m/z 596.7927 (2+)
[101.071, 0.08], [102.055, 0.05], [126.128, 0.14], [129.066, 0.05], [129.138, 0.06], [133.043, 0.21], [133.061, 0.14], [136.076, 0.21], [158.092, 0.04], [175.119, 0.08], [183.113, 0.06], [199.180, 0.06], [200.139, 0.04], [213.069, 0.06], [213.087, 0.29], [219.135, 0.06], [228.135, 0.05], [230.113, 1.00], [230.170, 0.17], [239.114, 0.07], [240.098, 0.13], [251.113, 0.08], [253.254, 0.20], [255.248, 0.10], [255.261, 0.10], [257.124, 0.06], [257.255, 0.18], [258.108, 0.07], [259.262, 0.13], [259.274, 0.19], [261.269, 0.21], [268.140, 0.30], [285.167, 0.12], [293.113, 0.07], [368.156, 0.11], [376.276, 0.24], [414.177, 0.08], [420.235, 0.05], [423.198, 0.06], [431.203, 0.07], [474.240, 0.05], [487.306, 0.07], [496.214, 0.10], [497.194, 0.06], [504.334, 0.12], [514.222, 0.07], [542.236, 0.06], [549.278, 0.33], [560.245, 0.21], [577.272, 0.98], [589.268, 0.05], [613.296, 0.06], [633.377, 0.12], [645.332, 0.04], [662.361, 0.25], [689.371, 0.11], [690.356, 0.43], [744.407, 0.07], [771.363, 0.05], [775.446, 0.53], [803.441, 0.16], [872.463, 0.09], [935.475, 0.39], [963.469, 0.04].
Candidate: QRYEILC[+57.0215]PN 0.99
Monoisotopic mass: 1191.5706 Da
Mass error: +0.2 ppm
Bonds covered: 6 of 8
Observed mass: 1191.571 Da
Termini: one end was not made by the enzyme
Residues the ladder does not order: Q1-R2, Y3-E4
Ion assignments:
[101.071, 0.08] = a1+, [102.055, 0.05] = immonium E, [126.128, 0.14] = n/a, [129.066, 0.05] = n/a, [129.138, 0.06] = n/a, [133.043, 0.21] = immonium C(cam), [133.061, 0.14] = y1+, [136.076, 0.21] = immonium Y, [158.092, 0.04] = n/a, [175.119, 0.08] = n/a, [183.113, 0.06] = n/a, [199.180, 0.06] = n/a, [200.139, 0.04] = n/a, [213.069, 0.06] = n/a, [213.087, 0.29] = y2-NH3+, [219.135, 0.06] = n/a, [228.135, 0.05] = n/a, [230.113, 1.00] = y2+, [230.170, 0.17] = n/a, [239.114, 0.07] = n/a, [240.098, 0.13] = n/a, [251.113, 0.08] = n/a, [253.254, 0.20] = n/a, [255.248, 0.10] = n/a, [255.261, 0.10] = n/a, [257.124, 0.06] = n/a, [257.255, 0.18] = n/a, [258.108, 0.07] = n/a, [259.262, 0.13] = n/a, [259.274, 0.19] = n/a, [261.269, 0.21] = n/a, [268.140, 0.30] = b2-NH3+, [285.167, 0.12] = b2+, [293.113, 0.07] = int. YE, [368.156, 0.11] = n/a, [376.276, 0.24] = n/a, [414.177, 0.08] = n/a, [420.235, 0.05] = a3+, [423.198, 0.06] = n/a, [431.203, 0.07] = b3-NH3+, [474.240, 0.05] = n/a, [487.306, 0.07] = n/a, [496.214, 0.10] = n/a, [497.194, 0.06] = n/a, [504.334, 0.12] = n/a, [514.222, 0.07] = n/a, [542.236, 0.06] = n/a, [549.278, 0.33] = a4+, [560.245, 0.21] = b4-NH3+, [577.272, 0.98] = b4+, [589.268, 0.05] = n/a, [613.296, 0.06] = n/a, [633.377, 0.12] = n/a, [645.332, 0.04] = n/a, [662.361, 0.25] = a5+, [689.371, 0.11] = n/a, [690.356, 0.43] = b5+, [744.407, 0.07] = n/a, [771.363, 0.05] = n/a, [775.446, 0.53] = a6+, [803.441, 0.16] = b6+, [872.463, 0.09] = n/a, [935.475, 0.39] = a7+, [963.469, 0.04] = b7+.

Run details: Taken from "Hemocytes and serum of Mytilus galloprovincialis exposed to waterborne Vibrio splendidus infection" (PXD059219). The sample comes from Mytilus galloprovincialis. Proteins were subjected to digestion with trypsin. The instrument was LTQ Orbitrap Elite.